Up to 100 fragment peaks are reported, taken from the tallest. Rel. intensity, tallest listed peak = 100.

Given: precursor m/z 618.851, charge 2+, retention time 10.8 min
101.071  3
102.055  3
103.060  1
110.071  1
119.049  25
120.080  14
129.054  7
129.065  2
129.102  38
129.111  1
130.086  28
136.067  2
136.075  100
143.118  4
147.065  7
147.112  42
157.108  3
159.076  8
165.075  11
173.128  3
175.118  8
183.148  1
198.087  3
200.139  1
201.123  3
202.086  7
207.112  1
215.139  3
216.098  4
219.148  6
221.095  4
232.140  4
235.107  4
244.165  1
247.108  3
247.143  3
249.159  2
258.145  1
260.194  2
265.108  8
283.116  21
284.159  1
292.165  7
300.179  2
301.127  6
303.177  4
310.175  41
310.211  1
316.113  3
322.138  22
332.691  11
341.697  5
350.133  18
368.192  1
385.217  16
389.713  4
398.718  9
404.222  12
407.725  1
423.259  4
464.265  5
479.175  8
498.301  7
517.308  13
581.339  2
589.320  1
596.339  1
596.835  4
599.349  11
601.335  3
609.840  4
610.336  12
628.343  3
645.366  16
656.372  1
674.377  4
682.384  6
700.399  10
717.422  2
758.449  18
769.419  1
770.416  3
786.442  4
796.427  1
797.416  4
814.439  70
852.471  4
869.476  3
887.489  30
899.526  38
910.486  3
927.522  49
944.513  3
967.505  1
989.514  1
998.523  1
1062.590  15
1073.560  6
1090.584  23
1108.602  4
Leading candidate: RLDITTNLYK
Probability correct: 99%
Monoisotopic mass: 1235.6874 Da; Matched intensity: 60%; Protein: Zipper-like domain-containing protein (zipA, Q54L07); Species: Dictyostelium discoideum; Precursor neutral mass: 1235.687 Da
Peak identities: y1 at 147.11; y2 at 310.18; y3 at 423.26; y7 at 852.47; y8 at 967.51; b3 at 385.22; b4 at 498.30; b5 at 599.35; b5^2 at 300.18; b6 at 700.40; b7 at 814.44; b7^2 at 407.73; b8 at 927.52; b8^2 at 464.27; b9 at 1090.58; y1-H2O at 129.10; y1-NH3 at 130.09; y2-H2O at 292.17; b3-NH3 at 368.19; b5-H2O at 581.34; b6-H2O at 682.38; b6-H2O^2 at 341.70; b7-H2O at 796.43; b7-NH3 at 797.42; b7-H2O^2 at 398.72; b9-NH3 at 1073.56; a1 at 129.11; a7 at 786.44; a8 at 899.53; a9 at 1062.59; p-H2O^2 at 609.84; p-NH3^2 at 610.34; int(TN-H2O) at 198.09; int(IT) at 215.14; int(TN) at 216.10; immonium Y at 136.08

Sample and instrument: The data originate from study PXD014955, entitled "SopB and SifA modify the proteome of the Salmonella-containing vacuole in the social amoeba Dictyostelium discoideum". Organisms in this study: Dictyostelium discoideum and Salmonella enterica subsp. enterica serovar Typhimurium str. 14028S. Sample details: fraction: gel slice 3. Digest: trypsin. The fragmentation method was HCD, and the measurements were made on Q Exactive.